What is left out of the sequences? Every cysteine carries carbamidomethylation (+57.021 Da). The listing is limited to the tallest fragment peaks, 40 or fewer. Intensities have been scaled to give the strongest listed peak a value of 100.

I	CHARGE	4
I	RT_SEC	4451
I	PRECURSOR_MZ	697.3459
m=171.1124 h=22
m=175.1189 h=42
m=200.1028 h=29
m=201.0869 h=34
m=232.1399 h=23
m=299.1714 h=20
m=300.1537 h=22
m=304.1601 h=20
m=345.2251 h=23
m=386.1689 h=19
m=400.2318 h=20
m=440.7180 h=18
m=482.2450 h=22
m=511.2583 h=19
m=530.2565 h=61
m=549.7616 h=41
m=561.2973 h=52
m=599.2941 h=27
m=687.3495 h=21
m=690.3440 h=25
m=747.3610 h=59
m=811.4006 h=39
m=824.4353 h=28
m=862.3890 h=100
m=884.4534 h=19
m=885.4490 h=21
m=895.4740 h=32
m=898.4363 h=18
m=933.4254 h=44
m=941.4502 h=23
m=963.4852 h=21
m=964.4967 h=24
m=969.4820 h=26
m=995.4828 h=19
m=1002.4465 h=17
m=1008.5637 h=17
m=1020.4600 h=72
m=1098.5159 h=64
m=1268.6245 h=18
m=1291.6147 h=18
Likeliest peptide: AASRPVNDSAEVAQVGTISAN(+0.98)GESEIGR [99%]
Calculated mass: 2785.3478 Da | Mass error: +2.4 ppm | Species: Ruegeria pomeroyi | Precursor neutral mass: 2785.354 Da | Stretches of unproven order: A1-D8, Q14-V15, G16-I18, S24-E25
Peaks accounted for:
171.1124 internal-VA
175.1189 y1
200.1028 internal-AQ
201.0869 internal-AE
232.1399 y2
299.1714 internal-VAQ
300.1537 internal-AEV
345.2251 y3
440.7180 b9-H2O(2+)
549.7616 b11(2+)
561.2973 y5
599.2941 b12(2+)
690.3440 y6
747.3610 y7
811.4006 b8
862.3890 y8
898.4363 b9
933.4254 y9
969.4820 b10
1002.4465 y10-H2O
1020.4600 y10
1098.5159 b11
1268.6245 b13
1291.6147 y13

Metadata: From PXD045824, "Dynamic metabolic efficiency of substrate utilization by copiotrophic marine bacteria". The study's record names Alteromonas macleodii and Ruegeria pomeroyi DSS-3. The sample: strain: DSS-3; material: cells; medium: glucose + acetate. Protease: trypsin. Instrument for these spectra: Orbitrap Fusion.